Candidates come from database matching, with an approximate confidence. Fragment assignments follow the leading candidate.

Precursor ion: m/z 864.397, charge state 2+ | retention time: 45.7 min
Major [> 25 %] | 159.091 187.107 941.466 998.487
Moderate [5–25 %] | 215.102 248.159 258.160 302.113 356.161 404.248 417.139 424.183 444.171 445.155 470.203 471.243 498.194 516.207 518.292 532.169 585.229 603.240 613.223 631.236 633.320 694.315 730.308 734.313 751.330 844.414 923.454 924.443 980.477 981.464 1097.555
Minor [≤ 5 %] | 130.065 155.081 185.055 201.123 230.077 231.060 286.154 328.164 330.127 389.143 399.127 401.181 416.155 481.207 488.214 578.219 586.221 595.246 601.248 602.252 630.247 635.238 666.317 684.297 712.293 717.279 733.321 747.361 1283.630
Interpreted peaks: 248.159 (y2), 404.248 (y4), 518.292 (y5), 633.320 (y6), 747.361 (y7), 844.414 (y8), 941.466 (y9), 998.487 (y10), 1097.555 (y11), 1283.630 (y12), 215.102 (b2), 330.127 (b3), 445.155 (b4), 631.236 (b5), 730.308 (b6), 923.454 (y9-H2O), 924.443 (y9-NH3), 980.477 (y10-H2O), 981.464 (y10-NH3), 613.223 (b5-H2O), 712.293 (b6-H2O), 187.107 (a2), 603.240 (a5), 155.081 (internal GP), 201.123 (internal VT), 230.077 (internal ND), 231.060 (internal N(deam)D), 258.160 (internal WV-CO), 286.154 (internal WV), 302.113 (internal DW), 401.181 (internal DWV), 417.139 (internal N(deam)DW), 424.183 (internal PPND), 498.194 (internal PNDNG), 516.207 (internal VN(deam)DW), 595.246 (internal PPNDNG), 159.091 (imm. W)
Call: DVN(deam)DWVGPPNDNGVTK (confidence 0.99)
Mods: deamidation on N3 | Explained intensity: 79% | Bond coverage: 12 of 15 | Species: Homo sapiens | Residues whose order the peaks leave open: D1-V2, G13-V14, T15-K16

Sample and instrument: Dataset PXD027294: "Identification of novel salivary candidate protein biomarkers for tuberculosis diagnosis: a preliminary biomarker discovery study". The sample derives from Homo sapiens. Recorded for this sample: material: saliva. Protease: trypsin. These are HCD spectra acquired on Q Exactive.